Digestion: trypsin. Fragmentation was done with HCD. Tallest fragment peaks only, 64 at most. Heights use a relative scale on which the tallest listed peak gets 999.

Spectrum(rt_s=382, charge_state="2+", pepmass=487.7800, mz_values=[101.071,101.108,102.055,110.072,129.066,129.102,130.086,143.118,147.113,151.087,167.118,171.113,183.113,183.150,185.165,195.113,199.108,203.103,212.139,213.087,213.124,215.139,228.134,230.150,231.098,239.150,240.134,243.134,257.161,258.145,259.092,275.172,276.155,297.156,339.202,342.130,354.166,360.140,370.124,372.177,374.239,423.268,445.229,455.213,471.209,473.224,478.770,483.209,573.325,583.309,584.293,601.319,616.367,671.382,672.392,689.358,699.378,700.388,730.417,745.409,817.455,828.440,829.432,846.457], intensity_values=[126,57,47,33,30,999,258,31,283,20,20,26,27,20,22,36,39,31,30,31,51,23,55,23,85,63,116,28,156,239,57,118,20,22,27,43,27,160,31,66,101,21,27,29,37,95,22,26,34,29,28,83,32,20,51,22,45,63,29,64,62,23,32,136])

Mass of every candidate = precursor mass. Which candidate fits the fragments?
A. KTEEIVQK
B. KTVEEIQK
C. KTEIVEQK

A fits best. Matching the b and y ions to the spectrum gives 10 for A, 7 for B and 8 for C.

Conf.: 0.99
Fragment assignments: {"immonium Q": 101.071, "a1": 101.108, "immonium E": 102.055, "y1-H2O": 129.102, "y1-NH3": 130.086, "y1": 147.113, "b2-H2O": 212.139, "b2-NH3": 213.124, "b2": 230.150, "y2-H2O": 257.161, "y2-NH3": 258.145, "y2": 275.172, "int(TEE-H2O)": 342.130, "int(EEI-H2O)": 354.166, "int(TEE)": 360.140, "int(EEI)": 372.177, "y3": 374.239, "b4-NH3": 471.209, "int(TEEI)": 473.224, "precursor-H2O²⁺": 478.770, "a5": 573.325, "b5-H2O": 583.309, "b5-NH3": 584.293, "b5": 601.319, "y5": 616.367, "a6": 672.392, "b6": 700.388, "y6": 745.409, "b7": 828.440, "y7-NH3": 829.432, "y7": 846.457}